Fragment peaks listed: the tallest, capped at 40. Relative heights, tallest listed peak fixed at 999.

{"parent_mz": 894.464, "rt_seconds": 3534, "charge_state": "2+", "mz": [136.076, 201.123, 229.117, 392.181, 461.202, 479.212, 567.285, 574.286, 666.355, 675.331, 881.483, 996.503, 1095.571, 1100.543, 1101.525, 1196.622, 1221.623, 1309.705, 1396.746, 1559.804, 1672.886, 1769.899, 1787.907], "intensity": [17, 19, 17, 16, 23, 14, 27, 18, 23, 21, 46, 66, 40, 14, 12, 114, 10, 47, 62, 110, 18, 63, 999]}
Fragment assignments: 567.285 [y5]; 666.355 [y6]; 881.483 [y8]; 996.503 [y9]; 1095.571 [y10]; 1196.622 [y11]; 1309.705 [y12]; 1396.746 [y13]; 1559.804 [y14]; 1672.886 [y15]; 229.117 [b2]; 392.181 [b3]; 479.212 [b4]; 1221.623 [b11]; 461.202 [b4-H2O]; 574.286 [b5-H2O]; 675.331 [b6-H2O]; 201.123 [a2]; 1787.907 [p]; 136.076 [immonium Y]
Matches:
- DIYSLTVDSKVSSRFA	very high, 99%
PTMs: none
Elemental formula: C79H126N20O27
Calculated monoisotopic mass: 1786.9101 Da
Share of listed intensity explained: 95%
Protein: Inter-alpha-trypsin inhibitor heavy chain H4 (ITIH4, Q3T052)
Location: 35-50
Organism: Bos taurus
Precursor neutral mass: 1786.913 Da

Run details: Sample organism: Homo sapiens. Conditions of this sample: strain: C8166; material: T cell line cells; treatment: HIV-1 IIIB infection; extract: HLA class I-bound peptides (W6/32 immunoprecipitation). Protease treatment was omitted before the peptides were measured. Tandem mass spectra were obtained on Orbitrap Fusion Lumos.